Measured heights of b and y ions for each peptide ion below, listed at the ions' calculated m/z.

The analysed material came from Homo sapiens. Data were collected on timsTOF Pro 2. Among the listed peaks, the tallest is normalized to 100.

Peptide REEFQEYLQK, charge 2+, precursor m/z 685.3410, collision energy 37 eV
286.151	58.94 b2+
415.194	100.00 b3+
551.319	91.60 y4+
562.262	58.94 b4+
680.361	71.58 y5+
690.321	63.13 b5+
819.363	65.28 b6+
955.488	58.94 y7+
982.427	54.74 b7+
1095.510	24.21 b8+
1223.569	57.91 b9+

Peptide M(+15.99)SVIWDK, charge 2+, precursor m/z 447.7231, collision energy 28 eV
235.075	39.14 b2+
262.140	63.48 y2+
334.143	26.51 b3+
447.227	30.00 b4+
448.219	95.65 y3+
561.303	100.00 y4+
660.372	30.00 y5+
747.404	56.54 y6+
748.333	27.39 b6+

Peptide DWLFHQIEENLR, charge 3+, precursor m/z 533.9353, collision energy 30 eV
402.246	57.13 y3+
519.770	100.00 y8++
531.289	45.51 y4+
593.304	54.49 y9++
649.846	35.99 y10++
660.331	4.76 y5+
773.415	35.99 y6+
901.474	23.28 y7+
1038.533	24.34 y8+

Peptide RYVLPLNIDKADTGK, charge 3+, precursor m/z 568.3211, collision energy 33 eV
305.182	32.23 y3+
315.192	53.91 b5++
419.240	31.67 b3+
424.230	38.89 y8++
491.246	28.88 y5+
532.324	100.00 b4+
586.320	44.43 y11++
619.341	47.22 y6+
699.891	88.33 b12++
734.368	47.78 y7+
742.461	57.76 b6+
847.452	30.00 y8+
856.504	53.32 b7+
961.495	27.22 y9+
969.588	28.34 b8+
1074.579	23.89 y10+
1084.615	27.78 b9+

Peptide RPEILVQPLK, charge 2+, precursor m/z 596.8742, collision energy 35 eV
147.113	4.94 y1+
260.197	73.63 y2+
357.250	89.01 y3+
485.308	36.82 y4+
496.288	62.65 b4+
609.372	53.86 b5+
708.440	80.76 b6+
810.545	51.12 y7+
836.499	100.00 b7+
939.587	31.32 y8+
1046.636	28.56 b9+

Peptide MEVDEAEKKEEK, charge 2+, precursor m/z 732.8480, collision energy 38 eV
276.155	83.98 y2+
604.228	60.01 b5+
661.388	64.01 y5+
790.430	100.00 y6+
804.308	48.00 b7+
990.510	12.00 y8+

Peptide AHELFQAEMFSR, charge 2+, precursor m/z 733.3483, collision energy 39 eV
209.103	68.95 b2+
338.146	98.05 b3+
451.230	73.78 b4+
540.260	100.00 y4+
669.302	17.48 y5+
726.357	67.97 b6+
740.340	33.01 y6+
797.394	98.05 b7+
868.398	81.54 y7+
926.437	31.08 b8+
1015.467	35.91 y8+
1128.551	49.51 y9+
1204.546	38.84 b10+
1257.593	92.24 y10+

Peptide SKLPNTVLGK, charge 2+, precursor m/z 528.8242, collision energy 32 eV
204.134	24.71 y2+
317.218	16.66 y3+
329.218	22.71 b3+
426.271	17.81 b4+
517.334	15.23 y5+
631.377	23.28 y6+
641.362	14.37 b6+
728.430	73.83 y7+
740.430	14.66 b7+
841.514	100.00 y8+
853.514	6.32 b8+

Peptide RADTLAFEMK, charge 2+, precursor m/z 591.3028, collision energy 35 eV
228.146	62.84 b2+
343.172	43.92 b3+
407.196	72.31 y3+
444.220	37.16 b4+
554.264	51.37 y4+
557.304	31.08 b5+
625.301	52.05 y5+
628.341	100.00 b6+
738.385	39.87 y6+
775.410	29.05 b7+
839.433	31.08 y7+
904.452	59.47 b8+
1035.493	60.16 b9+

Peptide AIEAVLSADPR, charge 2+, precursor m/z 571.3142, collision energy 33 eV
385.208	63.87 b4+
458.236	57.42 y4+
545.268	100.00 y5+
658.352	70.36 y6+
757.420	59.28 y7+
828.457	64.79 y8+

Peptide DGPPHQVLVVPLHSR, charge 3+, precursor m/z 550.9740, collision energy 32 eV
305.177	25.68 y5++
366.177	39.94 b7++
399.210	33.69 y3+
422.719	38.89 b8++
472.253	31.59 b9++
504.220	18.41 b5+
512.294	17.36 y4+
521.788	43.75 b10++
574.351	30.91 y10++
609.347	100.00 y5+
632.279	22.57 b6+
642.880	22.91 y11++
691.407	27.44 y12++
708.415	38.18 y6+
731.347	21.53 b7+
807.484	30.57 y7+
844.431	28.81 b8+
920.568	29.52 y8+
943.500	53.47 b9+
1042.568	16.32 b10+

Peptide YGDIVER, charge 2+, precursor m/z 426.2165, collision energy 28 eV
336.119	44.34 b3+
403.230	56.74 y3+
516.314	50.29 y4+
631.341	72.95 y5+
688.362	100.00 y6+

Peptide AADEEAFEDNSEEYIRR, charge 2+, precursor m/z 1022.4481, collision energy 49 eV
516.194	90.14 b5+
587.231	12.35 b6+
607.367	100.00 y4+
734.299	80.22 b7+
978.369	44.43 b9+
1066.528	65.43 y8+
1181.555	59.28 y9+

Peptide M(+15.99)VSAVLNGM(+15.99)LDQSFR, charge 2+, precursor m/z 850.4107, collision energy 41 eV
405.180	96.83 b4+
504.249	71.58 b5+
617.333	68.41 b6+
652.305	61.04 y5+
969.446	68.41 y8+
1083.489	100.00 y9+
1196.573	51.56 y10+
1295.641	33.69 y11+
1366.678	58.94 y12+
1453.710	63.13 y13+